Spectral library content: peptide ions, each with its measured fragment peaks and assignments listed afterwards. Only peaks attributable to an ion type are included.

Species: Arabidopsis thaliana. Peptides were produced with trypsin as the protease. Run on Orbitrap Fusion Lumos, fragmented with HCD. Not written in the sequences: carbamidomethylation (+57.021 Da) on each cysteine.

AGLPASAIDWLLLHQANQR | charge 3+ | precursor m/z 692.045
159.091 166 imm. W
169.097 425 internal-PA
175.118 200 y1
242.149 178 b3
256.129 222 internal-PAS
327.166 287 internal-PASA
377.191 185 y6(2+)
440.249 129 internal-PASAI
488.256 332 y4
555.274 256 internal-PASAID
611.664 607 y16(3+)
611.998 852 y16(3+) isotope
616.316 475 y5
639.857 305 y10(2+)
697.369 268 y11(2+)
753.375 999 y6
753.912 351 y12(2+)
789.430 212 y13(2+)
832.946 933 y14(2+)
866.459 721 y7
868.466 572 y15(2+)
916.992 740 y16(2+)
979.542 645 y8
1092.622 307 y9
1278.701 219 y10
1393.729 299 y11
Chance of being right: 99%

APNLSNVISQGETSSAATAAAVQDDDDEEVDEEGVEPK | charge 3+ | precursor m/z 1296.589
226.155 127 y2-H2O
244.166 999 y2
315.167 146 internal-NLS
325.188 171 internal-PNL
355.198 838 y3-H2O
373.209 320 y3
396.225 194 b4
529.300 613 y5
597.306 167 b6
625.332 257 internal-PNLSNV
658.343 305 y6
679.346 271 b7-NH3
696.370 641 b7
787.386 388 y7
792.430 317 b8-NH3
809.455 905 b8
896.486 147 b9
902.410 775 y8
1001.482 316 y9
1024.547 293 b10
1130.525 239 y10
1210.611 294 b12
1259.568 196 y11
1311.658 124 b13
1374.595 168 y12
1489.620 162 y13
1604.641 228 y14
1719.675 365 y15
1830.715 332 y16-NH3
1847.737 231 y16
1946.806 180 y17
Chance of being right: 99%